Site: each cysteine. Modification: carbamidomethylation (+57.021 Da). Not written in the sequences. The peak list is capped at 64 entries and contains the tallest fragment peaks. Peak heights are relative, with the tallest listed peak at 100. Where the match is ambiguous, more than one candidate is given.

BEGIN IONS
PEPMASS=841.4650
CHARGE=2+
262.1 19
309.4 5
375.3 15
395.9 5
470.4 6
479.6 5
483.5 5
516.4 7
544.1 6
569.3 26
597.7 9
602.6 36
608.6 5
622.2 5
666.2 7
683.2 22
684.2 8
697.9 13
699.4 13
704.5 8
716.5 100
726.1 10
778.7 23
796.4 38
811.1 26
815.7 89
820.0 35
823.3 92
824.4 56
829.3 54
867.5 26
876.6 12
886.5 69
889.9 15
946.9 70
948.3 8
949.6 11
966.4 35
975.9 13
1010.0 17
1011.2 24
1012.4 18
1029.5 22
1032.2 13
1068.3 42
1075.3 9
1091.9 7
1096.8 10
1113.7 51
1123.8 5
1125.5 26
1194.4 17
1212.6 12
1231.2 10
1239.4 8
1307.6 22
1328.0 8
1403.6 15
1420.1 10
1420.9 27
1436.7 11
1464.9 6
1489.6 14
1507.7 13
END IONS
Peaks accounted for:
y2	262.1
y3	375.3
b5	569.3
y5	602.6
b6-NH3	666.2
b6	683.2
b6 M+1	684.2
y6-NH3	699.4
y6	716.5
b7	796.4
y7	815.7
b8	867.5
y8	886.5
b9-H2O	948.3
b9-NH3	949.6
b9	966.4
y10	1113.7
y11	1212.6
b12	1307.6
b13	1420.9
b14	1507.7
Likeliest peptide: [Delta:H(2)C(2)]-TNLDVNLAVNNLLSR (confidence 0.85)
Modified residues: an acetaldehyde adduct on the N-terminus; Precursor mass error: -0.3 ppm; Cleavages seen: 10 of 14; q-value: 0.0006; From protein: E3 ubiquitin-protein ligase UBR5 (UBR5, O95071); Position in protein: 212-226; Neutral mass: 1680.915 Da; Order taken from the database: T1-D4, N11-L12

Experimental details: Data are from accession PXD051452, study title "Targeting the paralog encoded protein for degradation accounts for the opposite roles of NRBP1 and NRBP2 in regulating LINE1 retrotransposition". The sample was obtained from Homo sapiens. Sample conditions: strain: MCF-7; material: cells; extract: immunoprecipitate, in-gel trypsin digest. enzyme=trypsin. Expect fragment mass errors of up to 0.5 m/z.